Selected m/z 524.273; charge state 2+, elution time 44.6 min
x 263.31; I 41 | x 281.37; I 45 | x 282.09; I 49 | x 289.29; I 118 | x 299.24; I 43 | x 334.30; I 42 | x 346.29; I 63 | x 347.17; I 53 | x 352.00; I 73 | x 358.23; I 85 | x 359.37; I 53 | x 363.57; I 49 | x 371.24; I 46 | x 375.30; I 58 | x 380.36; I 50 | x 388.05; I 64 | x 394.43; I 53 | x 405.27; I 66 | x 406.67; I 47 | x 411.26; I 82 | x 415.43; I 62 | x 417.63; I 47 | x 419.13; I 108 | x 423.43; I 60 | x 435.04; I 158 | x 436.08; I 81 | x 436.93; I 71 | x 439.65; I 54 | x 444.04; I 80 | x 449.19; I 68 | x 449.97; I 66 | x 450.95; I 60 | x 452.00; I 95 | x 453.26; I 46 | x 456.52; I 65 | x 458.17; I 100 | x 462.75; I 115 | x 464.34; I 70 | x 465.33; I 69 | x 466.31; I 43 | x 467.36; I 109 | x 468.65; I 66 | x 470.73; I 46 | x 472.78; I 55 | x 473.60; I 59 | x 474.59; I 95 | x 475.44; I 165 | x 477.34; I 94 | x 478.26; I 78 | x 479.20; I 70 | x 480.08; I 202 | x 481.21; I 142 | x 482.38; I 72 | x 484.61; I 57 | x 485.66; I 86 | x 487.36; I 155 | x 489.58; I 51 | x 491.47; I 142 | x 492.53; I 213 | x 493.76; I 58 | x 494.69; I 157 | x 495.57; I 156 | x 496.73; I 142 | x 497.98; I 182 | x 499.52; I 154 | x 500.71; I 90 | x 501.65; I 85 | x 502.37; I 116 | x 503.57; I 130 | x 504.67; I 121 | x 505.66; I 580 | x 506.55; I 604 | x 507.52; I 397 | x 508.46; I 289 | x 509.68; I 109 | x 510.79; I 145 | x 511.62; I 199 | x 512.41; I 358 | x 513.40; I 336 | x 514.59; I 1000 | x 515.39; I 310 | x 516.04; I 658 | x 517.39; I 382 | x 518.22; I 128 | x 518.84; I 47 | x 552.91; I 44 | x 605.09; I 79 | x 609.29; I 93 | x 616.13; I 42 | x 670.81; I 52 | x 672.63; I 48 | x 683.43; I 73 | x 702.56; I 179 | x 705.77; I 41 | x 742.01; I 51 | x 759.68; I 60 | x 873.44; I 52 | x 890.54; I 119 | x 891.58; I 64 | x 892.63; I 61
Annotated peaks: 289.29: y2 +NR, 346.29: y3 +G, 358.23: b1 +(tmt)-Q, 702.56: b4 +QSE, 873.44: b6 +GN, 458.17: a2 or y4-NH3
Best hit: (tmt)-QQSEGNR, probable, 90%
Modified residues: a TMT 6/10/11-plex tag on the N-terminus | Chemical formula: C38[13C]4H71N14[15N]O16 | Monoisotopic mass: 1046.5308 Da | Intensity explained: 5% | Bond coverage: 4 of 6 | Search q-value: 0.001 | Precursor neutral mass: 1046.531 Da

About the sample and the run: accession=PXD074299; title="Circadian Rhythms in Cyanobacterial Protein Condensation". Species: Synechococcus elongatus PCC 7942 = FACHB-805. The study asks how the circadian clock controls glycogen metabolism in the cyanobacterium Synechococcus elongatus PCC 7942, focusing on rhythmic condensation of glycogen synthase GlgA. Cells collected at dawn and dusk were separated into insoluble pellet and soluble supernatant fractions, and their proteomes were compared by TMT-labelled quantitative proteomics. The protein sample was treated with trypsin for digestion. MS/MS on Orbitrap Fusion Lumos, fragmentation by CID. MS2 resolution: low (0.5 m/z tolerance).